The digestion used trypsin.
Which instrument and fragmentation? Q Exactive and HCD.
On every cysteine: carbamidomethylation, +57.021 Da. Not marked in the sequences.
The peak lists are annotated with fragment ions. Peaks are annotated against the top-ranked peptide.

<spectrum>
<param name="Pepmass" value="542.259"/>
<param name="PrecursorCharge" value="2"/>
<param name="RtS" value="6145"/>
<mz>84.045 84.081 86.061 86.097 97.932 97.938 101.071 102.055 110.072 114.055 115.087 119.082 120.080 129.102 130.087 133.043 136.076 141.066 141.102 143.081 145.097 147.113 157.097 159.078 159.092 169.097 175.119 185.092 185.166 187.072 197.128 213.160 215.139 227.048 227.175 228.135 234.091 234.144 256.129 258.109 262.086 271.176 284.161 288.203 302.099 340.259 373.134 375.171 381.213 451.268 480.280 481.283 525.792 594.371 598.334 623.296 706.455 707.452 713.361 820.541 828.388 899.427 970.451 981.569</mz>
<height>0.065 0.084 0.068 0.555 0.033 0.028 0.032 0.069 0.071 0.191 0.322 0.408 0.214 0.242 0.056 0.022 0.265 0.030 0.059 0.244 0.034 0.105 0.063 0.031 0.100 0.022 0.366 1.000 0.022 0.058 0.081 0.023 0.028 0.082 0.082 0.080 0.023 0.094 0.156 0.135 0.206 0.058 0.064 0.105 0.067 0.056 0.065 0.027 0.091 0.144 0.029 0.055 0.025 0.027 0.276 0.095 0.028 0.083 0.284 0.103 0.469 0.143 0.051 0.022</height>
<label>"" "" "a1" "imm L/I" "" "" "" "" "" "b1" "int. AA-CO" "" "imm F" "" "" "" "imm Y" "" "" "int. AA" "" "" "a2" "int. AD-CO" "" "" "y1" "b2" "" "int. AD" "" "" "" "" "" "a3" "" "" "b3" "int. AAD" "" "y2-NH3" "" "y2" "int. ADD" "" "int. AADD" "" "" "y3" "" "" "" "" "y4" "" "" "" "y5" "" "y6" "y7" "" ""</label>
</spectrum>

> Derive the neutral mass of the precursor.
1082.503 Da, obtained as 2 × (m/z − 1.00728).

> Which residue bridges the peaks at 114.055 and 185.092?
They sit 71.037 apart, and that matches alanine (A) (residue mass 71.037).

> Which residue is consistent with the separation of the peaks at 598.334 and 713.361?
Gap 115.027: aspartate (D), residue mass 115.027.

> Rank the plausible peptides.
[Acetyl]-AAADDFYLR
Est. probability: 99%